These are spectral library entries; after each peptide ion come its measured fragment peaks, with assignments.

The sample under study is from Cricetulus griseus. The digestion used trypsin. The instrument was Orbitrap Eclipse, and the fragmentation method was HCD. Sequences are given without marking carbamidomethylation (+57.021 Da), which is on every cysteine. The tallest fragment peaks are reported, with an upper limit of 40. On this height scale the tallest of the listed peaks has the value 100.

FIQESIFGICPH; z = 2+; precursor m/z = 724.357
156.077 49 y1
230.114 7 internal QE-CO
233.165 87 a2
235.119 19 y2-H2O
240.099 6 internal QE-H2O
241.083 6
242.151 10 internal IQ
253.130 82 y2
258.109 29 internal QE
261.160 28 b2
327.131 10 internal QES-H2O
330.182 5
345.141 10 internal QES
371.194 5 internal IQE
389.220 32 b3
395.151 7 y3-H2O
395.194 8
413.161 55 y3
413.204 9
423.189 6
440.215 10
441.199 8
478.213 5 internal FGIC
518.262 12 b4
526.246 9 y4
576.271 5
583.268 67 y5
585.276 44 y10-H2O²⁺
587.284 15 b5-H2O
588.273 6 b5-NH3
605.295 10 b5
700.368 8 b6-H2O
730.336 100 y6
843.420 26 y7
930.452 53 y8
1041.484 9 y9-H2O
1059.494 44 y9
1169.542 7 y10-H2O
1170.528 31 y10-NH3
1187.553 24 y10
ID confidence: very high

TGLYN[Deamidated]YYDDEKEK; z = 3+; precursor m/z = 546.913
136.076 66 imm. Y
147.113 9 y1
159.077 17 b2
175.119 12
185.165 10
191.118 36
201.124 14
213.160 9
219.113 28
249.160 13
251.103 14
272.161 14 b3
279.098 11
279.146 10
334.140 59
360.200 9
416.704 15
419.230 9
431.237 20
533.292 10 y4
545.242 15 y8²⁺
560.280 27
602.756 28 y9²⁺
647.312 99
672.369 72
675.283 7 y10-H2O²⁺
684.288 34 y10²⁺
760.396 34
763.348 27 y6
764.431 10
767.333 11
769.342 8 y12²⁺
775.359 8
832.399 12
875.423 100
880.417 10
926.412 37 y7
946.460 26
1089.476 12 y8
1204.503 24 y9
ID confidence: very high

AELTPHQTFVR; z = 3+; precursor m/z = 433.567
120.081 25 imm. F
129.102 43
136.076 64
147.113 24
155.082 25
169.134 16
173.092 68 a2
173.129 24
175.119 56 y1
183.113 19
184.108 18
187.144 17
201.087 36 b2
201.124 17
215.139 18
223.108 39
235.120 32
272.172 49
312.178 17
355.162 18
394.215 80 y6²⁺
415.703 19
419.241 59
424.709 100
425.263 22
442.741 83 y7²⁺
469.205 29
522.305 27 y4
550.282 22
554.306 47
623.360 17
624.362 30
637.314 74
639.338 17
650.363 69 y5
735.396 16
738.361 16
753.384 16
787.421 26 y6
884.474 42 y7
ID confidence: very high

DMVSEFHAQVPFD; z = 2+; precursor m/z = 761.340
129.102 19
136.076 16
147.113 8
169.133 7
171.076 9
175.119 17
181.628 15
185.165 7
187.144 12
200.139 10
201.123 9
213.087 7
215.139 14
217.134 44 internal PF-CO
219.080 20 a2
242.150 9
245.129 43 internal PF
247.075 22 b2
281.113 22 y2
314.207 7
328.223 13
373.191 7
378.166 100 y3
494.230 14
502.215 7
675.880 12
743.302 8
744.289 8
799.374 25
846.346 9 b7
855.509 10
898.442 8
917.382 19 b8
934.408 10
987.453 24
1045.441 61 b9
1069.579 9
1116.522 13 a10
1144.510 78 b10
1176.532 8 y10
ID confidence: very high

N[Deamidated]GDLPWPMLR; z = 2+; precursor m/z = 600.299
120.081 4
127.050 2
129.102 3
136.076 3
145.061 2 a2
173.056 6 b2
175.119 7 y1
181.624 8
198.087 2
201.123 4 internal DL-CO
215.139 2
216.098 2
229.118 2 internal DL
256.145 5 internal PW-CO
284.139 8 internal PW
288.083 61 b3
321.094 2
355.162 2
373.172 14 a4
385.136 2
400.218 16 y6²⁺
401.167 9 b4
456.760 3 y7²⁺
499.270 3 y4-NH3
516.297 33 y4
554.912 2
564.315 2
566.913 3
567.246 2
572.592 2
572.923 2
578.593 19
578.927 12
579.261 9
702.376 8 y5
790.349 4
799.429 100 y6
831.864 2
880.585 4
912.516 3 y7
ID confidence: very high